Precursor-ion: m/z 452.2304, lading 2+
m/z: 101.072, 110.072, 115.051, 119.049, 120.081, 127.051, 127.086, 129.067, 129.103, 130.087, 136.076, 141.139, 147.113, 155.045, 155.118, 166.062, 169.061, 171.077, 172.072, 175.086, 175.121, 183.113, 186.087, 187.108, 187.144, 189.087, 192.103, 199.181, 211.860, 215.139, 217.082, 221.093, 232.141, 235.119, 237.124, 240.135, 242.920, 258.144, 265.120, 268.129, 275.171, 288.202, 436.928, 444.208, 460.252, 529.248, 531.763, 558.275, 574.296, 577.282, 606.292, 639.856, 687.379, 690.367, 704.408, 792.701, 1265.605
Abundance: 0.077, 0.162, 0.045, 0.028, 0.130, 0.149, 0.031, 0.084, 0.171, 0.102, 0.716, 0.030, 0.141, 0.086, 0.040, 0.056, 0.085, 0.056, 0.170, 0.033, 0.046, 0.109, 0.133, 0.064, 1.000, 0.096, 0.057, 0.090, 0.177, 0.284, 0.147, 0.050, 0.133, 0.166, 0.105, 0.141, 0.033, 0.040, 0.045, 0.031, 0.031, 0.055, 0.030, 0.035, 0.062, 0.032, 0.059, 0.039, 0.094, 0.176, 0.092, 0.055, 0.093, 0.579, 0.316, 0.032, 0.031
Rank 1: TDLNIDGR
ID confidence: leaning, 80%
Not ruled out: other, doubtful, 20%
Measured neutral mass: 902.446 Da
Identified fragments: 175.121 y(1), 189.087 a(2), 217.082 b(2), 232.141 y(2), 444.208 b(4), 460.252 y(4), 574.296 y(5), 687.379 y(6)

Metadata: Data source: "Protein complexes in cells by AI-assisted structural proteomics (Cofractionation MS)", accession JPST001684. In terms of species, the sample is from Bacillus subtilis subsp. subtilis str. 168. Sample details: strain: 168. Digestion of the proteins employed trypsin. Instrument of acquisition: Q Exactive.